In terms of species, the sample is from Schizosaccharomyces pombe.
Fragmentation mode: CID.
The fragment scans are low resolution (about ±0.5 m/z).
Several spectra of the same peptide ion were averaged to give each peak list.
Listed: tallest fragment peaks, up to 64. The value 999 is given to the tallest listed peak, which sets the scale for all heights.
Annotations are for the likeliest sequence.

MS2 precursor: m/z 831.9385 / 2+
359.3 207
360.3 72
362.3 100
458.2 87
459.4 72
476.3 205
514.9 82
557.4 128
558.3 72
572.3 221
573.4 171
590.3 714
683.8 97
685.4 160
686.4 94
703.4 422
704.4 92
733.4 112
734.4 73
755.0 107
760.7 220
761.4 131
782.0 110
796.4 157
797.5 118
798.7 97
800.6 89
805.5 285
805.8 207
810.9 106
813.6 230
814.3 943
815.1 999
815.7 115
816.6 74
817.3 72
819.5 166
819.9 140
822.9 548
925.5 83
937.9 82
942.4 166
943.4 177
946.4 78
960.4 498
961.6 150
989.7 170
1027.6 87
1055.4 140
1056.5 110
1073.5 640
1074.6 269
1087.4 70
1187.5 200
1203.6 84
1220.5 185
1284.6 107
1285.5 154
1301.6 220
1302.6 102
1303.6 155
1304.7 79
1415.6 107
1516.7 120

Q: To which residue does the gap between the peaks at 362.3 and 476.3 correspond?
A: Here the gap is 114.0, a match for asparagine (N) with its residue mass of 114.0.

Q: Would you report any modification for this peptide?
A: None.

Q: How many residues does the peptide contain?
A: 14 amino acid residues.

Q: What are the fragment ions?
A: 362.3 y(3), 476.3 y(4), 960.4 y(8), 1073.5 y(9), 1220.5 y(10), 1187.5 b(10), 1301.6 b(11), 1415.6 b(12), 1516.7 b(13), 458.2 y(4)-H2O, 1203.6 y(10)-NH3, 1284.6 b(11)-NH3, 572.3 b(5)-H2O or y(5)-H2O, 590.3 y(5) or b(5), 685.4 b(6)-H2O or y(6)-H2O, 703.4 y(6) or b(6), 814.3 b(7)-NH3 or y(7)-H2O, 942.4 b(8)-H2O or y(8)-H2O, 943.4 b(8)-NH3 or y(8)-NH3, 1055.4 b(9)-H2O or y(9)-H2O, 822.9 precursor-H2O^2, 961.6 y(8) iso1, 1074.6 y(9) iso1, 1302.6 b(11) iso1

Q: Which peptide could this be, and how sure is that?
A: SLEIFLQELNNNTK
Estimated probability: 99%